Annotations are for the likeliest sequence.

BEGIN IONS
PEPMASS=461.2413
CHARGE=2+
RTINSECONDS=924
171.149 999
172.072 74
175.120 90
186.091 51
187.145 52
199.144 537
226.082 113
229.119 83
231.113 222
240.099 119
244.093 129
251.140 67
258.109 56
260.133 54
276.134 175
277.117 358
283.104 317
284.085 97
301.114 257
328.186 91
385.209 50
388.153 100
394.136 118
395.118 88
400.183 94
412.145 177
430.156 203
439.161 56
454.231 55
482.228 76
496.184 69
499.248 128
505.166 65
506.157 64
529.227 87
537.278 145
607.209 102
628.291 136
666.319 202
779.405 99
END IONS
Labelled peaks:
175.120 → y1
537.278 → y4
666.319 → y5
779.405 → y6
385.209 → b4
499.248 → b5
260.133 → y4-H2O^2+
482.228 → b5-NH3
Top hit: AALENFTR, 0.90
Mods: none | Elemental formula: C40H64N12O13 | Intensity explained: 14% | Cleavages seen: 5 of 7

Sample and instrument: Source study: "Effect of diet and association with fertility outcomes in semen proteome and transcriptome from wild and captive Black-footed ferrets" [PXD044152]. Organism(s): Mustela nigripes. Sample conditions: material: semen (pooled by diet group); method: C18 nanoLC 60 min, Orbitrap Exploris 480, data-dependent acquisition. The peptides result from digestion with trypsin.